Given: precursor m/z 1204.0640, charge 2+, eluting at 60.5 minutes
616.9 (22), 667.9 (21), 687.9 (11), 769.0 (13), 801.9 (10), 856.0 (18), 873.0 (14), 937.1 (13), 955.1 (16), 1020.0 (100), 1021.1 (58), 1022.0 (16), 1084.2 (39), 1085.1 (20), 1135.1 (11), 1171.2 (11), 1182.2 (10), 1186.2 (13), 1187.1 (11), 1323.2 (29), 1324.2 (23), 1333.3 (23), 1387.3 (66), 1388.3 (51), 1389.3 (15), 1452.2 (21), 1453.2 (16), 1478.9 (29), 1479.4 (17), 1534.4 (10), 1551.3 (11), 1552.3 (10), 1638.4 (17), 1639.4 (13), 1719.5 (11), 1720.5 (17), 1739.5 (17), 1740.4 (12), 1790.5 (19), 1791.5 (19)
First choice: (+229.16)-FYQTSVESTDFANAPEESR, high, 99%
Formula: C102[13C]4H156N25[15N]O38
Calculated mass: 2406.1178 Da
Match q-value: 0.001
Organism: Homo sapiens
Precursor neutral mass: 2406.113 Da
Residues whose order the peaks leave open: F1-Q3, P15-R19
Peaks accounted for: {"616.9": "y5", "687.9": "y6 +A", "801.9": "y7 +N", "873.0": "y8 +A", "1020.0": "y9 +F", "1135.1": "y10 +D", "1323.2": "y12 +ST", "1452.2": "y13 +E", "1551.3": "y14 +V", "1638.4": "y15 +S", "1739.5": "y16 +T", "667.9": "b3 +(+229.16)-FYQ", "769.0": "b4 +T", "955.1": "b6 +SV", "1084.2": "b7 +E", "1171.2": "b8 +S", "1387.3": "b10 +TD", "1534.4": "b11 +F", "1719.5": "b13 +AN", "1790.5": "b14 +A", "937.1": "b6-H2O", "856.0": "b5 or y8-NH3", "1021.1": "y9 iso1", "1085.1": "b7 iso1", "1324.2": "y12 iso1", "1388.3": "b10 iso1", "1453.2": "y13 iso1", "1552.3": "y14 iso1", "1639.4": "y15 iso1", "1740.4": "y16 iso1", "1791.5": "b14 iso1"}

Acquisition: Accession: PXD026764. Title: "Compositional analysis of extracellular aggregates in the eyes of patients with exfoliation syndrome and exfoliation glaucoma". Organism: Homo sapiens. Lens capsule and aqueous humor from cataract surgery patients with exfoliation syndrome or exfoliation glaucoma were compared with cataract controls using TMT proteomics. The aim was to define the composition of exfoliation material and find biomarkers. The sample: material: lens capsule; fraction: 17% acetonitrile elution step. The proteins had been digested by trypsin. The instrument was Orbitrap Fusion, and the fragmentation method was CID. Fragments were measured at unit resolution, so match them within 0.5 m/z.